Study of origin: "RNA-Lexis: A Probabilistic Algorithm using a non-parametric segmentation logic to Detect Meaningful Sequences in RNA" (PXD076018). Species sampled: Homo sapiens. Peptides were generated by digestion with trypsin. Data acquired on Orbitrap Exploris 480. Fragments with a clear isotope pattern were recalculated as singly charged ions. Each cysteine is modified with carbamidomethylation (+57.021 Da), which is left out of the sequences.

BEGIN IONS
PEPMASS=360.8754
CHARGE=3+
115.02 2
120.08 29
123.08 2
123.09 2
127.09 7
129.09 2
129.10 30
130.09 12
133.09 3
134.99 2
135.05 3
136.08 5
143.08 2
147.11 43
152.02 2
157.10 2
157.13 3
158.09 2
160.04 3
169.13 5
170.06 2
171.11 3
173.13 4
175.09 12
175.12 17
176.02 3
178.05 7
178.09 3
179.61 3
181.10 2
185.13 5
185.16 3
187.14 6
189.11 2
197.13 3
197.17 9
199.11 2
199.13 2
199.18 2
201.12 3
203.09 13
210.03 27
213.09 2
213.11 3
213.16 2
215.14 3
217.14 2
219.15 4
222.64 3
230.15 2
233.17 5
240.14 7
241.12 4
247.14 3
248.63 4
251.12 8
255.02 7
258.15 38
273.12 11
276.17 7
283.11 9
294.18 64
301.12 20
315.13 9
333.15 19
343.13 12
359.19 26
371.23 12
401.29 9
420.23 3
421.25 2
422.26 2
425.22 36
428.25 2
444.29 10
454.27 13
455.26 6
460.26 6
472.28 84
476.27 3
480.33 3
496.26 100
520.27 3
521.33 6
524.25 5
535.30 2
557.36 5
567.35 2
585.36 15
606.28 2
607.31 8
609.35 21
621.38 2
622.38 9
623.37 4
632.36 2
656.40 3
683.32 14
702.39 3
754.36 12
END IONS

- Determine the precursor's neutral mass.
  M = (m/z − 1.00728) × 3 = 1079.604 Da.

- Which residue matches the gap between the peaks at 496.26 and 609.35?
  The gap comes to 113.09. The residue that fits is leucine or isoleucine (L/I), residue mass 113.08.

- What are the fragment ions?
  F immonium at 120.08, y1-H2O at 129.10, y1-NH3 at 130.09, y1 at 147.11, LA-CO internal at 157.13, AM-CO internal at 175.09, LA internal at 185.13, TL-CO internal at 187.14, TL-H2O internal at 197.13, AM internal at 203.09, y3++ at 213.11, TL internal at 215.14, a2 at 230.15, b2-H2O at 240.14, b2-NH3 at 241.12, y4++ at 248.63, b2 at 258.15, y2-H2O at 276.17, y2 at 294.18, b3 at 359.19, y3 at 425.22, a4 at 444.29, b4-H2O at 454.27, b4-NH3 at 455.26, b4 at 472.28, y4 at 496.26, b5-H2O at 567.35, b5 at 585.36, y5 at 609.35, b6 at 656.40

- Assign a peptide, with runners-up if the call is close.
  KETLLAMFK
Confidence in the match: very high
Alternatives: nothing close